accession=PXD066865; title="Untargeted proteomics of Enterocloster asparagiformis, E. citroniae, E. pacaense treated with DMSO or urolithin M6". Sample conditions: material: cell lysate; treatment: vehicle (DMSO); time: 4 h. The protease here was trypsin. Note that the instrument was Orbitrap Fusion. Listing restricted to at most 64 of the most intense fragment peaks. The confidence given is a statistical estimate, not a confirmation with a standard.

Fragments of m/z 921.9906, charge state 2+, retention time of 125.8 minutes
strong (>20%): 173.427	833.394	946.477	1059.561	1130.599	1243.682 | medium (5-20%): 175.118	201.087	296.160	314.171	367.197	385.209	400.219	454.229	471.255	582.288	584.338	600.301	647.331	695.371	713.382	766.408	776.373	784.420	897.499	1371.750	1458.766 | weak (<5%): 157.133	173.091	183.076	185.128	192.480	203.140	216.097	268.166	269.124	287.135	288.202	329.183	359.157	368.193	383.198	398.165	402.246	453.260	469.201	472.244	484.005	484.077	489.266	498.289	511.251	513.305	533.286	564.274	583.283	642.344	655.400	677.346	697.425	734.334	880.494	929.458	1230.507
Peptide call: EALASQIAIIGENMNIR
Probability correct: 0.99
Modified residues: none
Formula: C78H135N23O26S
Theoretical neutral mass: 1841.9669 Da
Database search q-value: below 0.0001
Annotation: 175.12 y1 +R, 288.20 y2 +I, 402.25 y3 +N, 533.29 y4 +M, 647.33 y5 +N, 776.37 y6 +E, 833.39 y7 +G, 946.48 y8 +I, 1059.56 y9 +I, 1130.60 y10 +A, 1243.68 y11 +I, 1371.75 y12 +Q, 1458.77 y13 +S, 201.09 b2 +EA, 314.17 b3 +L, 385.21 b4 +A, 472.24 b5 +S, 600.30 b6 +Q, 713.38 b7 +I, 784.42 b8 +A, 897.50 b9 +I, 929.46 y8-NH3, 183.08 b2-H2O, 296.16 b3-H2O, 367.20 b4-H2O, 454.23 b5-H2O, 582.29 b6-H2O, 695.37 b7-H2O, 766.41 b8-H2O, 173.09 a2, 157.13 AL-CO internal, 185.13 AL internal, 216.10 SQ internal, 269.12 ASQ-H2O internal, 287.14 ASQ internal, 329.18 SQI internal, 400.22 LASQ internal